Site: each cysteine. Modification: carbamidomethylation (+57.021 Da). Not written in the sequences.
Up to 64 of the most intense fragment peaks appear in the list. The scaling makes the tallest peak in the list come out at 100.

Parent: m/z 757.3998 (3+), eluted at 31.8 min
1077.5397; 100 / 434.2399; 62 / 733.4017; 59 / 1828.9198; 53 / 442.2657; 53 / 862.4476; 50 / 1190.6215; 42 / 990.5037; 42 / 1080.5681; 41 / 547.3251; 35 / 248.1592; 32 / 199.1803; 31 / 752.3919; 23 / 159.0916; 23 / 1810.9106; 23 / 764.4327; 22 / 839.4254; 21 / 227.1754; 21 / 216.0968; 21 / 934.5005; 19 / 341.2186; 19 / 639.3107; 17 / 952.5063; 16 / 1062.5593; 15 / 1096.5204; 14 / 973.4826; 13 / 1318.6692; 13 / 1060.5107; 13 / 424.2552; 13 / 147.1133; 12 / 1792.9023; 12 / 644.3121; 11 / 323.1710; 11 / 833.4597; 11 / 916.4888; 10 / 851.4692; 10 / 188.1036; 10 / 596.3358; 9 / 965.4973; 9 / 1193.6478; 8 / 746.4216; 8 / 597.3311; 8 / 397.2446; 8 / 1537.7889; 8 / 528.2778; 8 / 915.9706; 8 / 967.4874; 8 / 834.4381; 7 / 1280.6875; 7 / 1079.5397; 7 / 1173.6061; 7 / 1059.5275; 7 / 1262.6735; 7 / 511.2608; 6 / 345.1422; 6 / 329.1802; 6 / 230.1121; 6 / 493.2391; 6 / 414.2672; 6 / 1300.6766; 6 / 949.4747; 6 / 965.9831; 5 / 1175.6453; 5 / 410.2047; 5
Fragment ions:
* 147.11 = y1 +K
* 248.16 = y2 +T
* 434.24 = y3 +W
* 547.33 = y4 +L
* 733.40 = y5 +W
* 862.45 = y6 +E
* 990.50 = y7 +Q
* 1077.54 = y8 +S
* 1190.62 = y9 +L
* 1318.67 = y10 +Q
* 1828.92 = y16
* 965.50 = y17++ +T
* 227.18 = b2 +LL
* 341.22 = b3 +N
* 442.27 = b4 +T
* 596.34 = b6 +PG
* 764.43 = b8 +PA
* 851.47 = b9 +S
* 952.51 = b10 +T
* 1080.57 = b11 +Q
* 1193.65 = b12 +L
* 1280.69 = b13 +S
* 1537.79 = b15 +QE
* 973.48 = y7-NH3
* 1059.53 = y8-H2O
* 1060.51 = y8-NH3
* 1173.61 = y9-NH3
* 1300.68 = y10-H2O
* 1810.91 = y16-H2O
* 424.26 = b4-H2O
* 746.42 = b8-H2O
* 833.46 = b9-H2O
* 834.44 = b9-NH3
* 934.50 = b10-H2O
* 1062.56 = b11-H2O
* 1175.65 = b12-H2O
* 1262.67 = b13-H2O
* 199.18 = a2
* 188.10 = internal-NT-CO
* 216.10 = internal-NT
* 230.11 = internal-TQ
* 323.17 = internal-PGPA
* 329.18 = internal-LNT
* 345.14 = internal-SQE
* 410.20 = internal-PGPAS
* 159.09 = imm. W
Suggested sequence: LLNTPGPASTQLSQEWLWTK
Match confidence: firm, 99%
Modifications: none
Share of listed intensity explained: 84%
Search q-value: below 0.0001
Neutral mass: 2269.178 Da
Stretches of unproven order: P5-G6, P7-A8

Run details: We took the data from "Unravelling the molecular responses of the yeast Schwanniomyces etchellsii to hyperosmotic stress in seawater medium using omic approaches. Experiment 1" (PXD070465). Recorded for this sample: organism: Schwanniomyces etchellsii; strain: CECT 11406; material: yeast cells. The proteins had been digested by trypsin. Mass spectrometer used: TripleTOF 6600+.